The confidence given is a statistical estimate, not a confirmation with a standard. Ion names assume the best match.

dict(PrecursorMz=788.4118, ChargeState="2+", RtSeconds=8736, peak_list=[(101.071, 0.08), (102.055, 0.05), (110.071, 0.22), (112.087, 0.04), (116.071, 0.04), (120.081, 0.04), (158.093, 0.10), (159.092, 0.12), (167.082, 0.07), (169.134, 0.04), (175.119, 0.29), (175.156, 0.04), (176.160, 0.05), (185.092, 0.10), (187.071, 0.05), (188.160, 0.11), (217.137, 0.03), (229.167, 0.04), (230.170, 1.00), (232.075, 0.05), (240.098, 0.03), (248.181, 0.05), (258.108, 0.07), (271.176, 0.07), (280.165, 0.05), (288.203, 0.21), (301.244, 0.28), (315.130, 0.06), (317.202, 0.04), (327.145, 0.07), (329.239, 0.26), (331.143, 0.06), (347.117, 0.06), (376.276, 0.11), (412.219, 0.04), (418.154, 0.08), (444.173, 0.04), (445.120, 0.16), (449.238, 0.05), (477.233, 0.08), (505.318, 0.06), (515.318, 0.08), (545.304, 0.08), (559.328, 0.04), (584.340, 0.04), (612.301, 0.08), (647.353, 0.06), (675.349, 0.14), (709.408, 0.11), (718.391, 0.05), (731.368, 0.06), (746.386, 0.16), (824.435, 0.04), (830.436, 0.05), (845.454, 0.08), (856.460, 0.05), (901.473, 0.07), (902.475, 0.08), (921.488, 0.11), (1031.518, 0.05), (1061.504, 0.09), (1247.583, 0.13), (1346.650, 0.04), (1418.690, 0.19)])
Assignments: y1 +R (175.119), y2 +L (288.203), y4 +QE (545.304), y6 +GE (731.368), y7 +V (830.436), y8 +A (901.473), y9 +C[+57.0215] (1061.504), y10 +W (1247.583), b1 +[+229.1629]-V (329.239), b2 +W (515.318), b3 +C[+57.0215] (675.349), b4 +A (746.386), b5 +V (845.454), b6 +G (902.475), b7 +E (1031.518), y1-17 (158.093), y2-17 (271.176), a1 (301.244), a3 (647.353), a4 (718.391), internal-GEQ (315.130), internal-C[+57.0215]AV (331.143), internal-WC[+57.0215]A (418.154), internal-GEQE (444.173), imm Q (101.071), imm E (102.055), imm R-17 (112.087), imm W (159.092), intact tag (230.170)
ID: [+229.1629]-VWC[+57.0215]AVGEQELR
Certainty: 99%
PTMs: a TMT 6/10/11-plex tag on the N-terminus and carbamidomethylation on C3
Calculated mass: 1574.8078 Da
Mass error: +0.8 ppm
Share of listed intensity explained: 61%
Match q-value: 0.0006
Protein's organism: Homo sapiens

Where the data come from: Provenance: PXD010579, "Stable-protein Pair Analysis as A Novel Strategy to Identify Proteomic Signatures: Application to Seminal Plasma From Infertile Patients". Derived from Homo sapiens. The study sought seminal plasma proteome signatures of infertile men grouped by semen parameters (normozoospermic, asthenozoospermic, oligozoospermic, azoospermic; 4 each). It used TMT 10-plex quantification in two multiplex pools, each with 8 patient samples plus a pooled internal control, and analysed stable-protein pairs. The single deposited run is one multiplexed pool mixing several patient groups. The proteins were cleaved with trypsin. Instrument: LTQ Orbitrap Velos, HCD.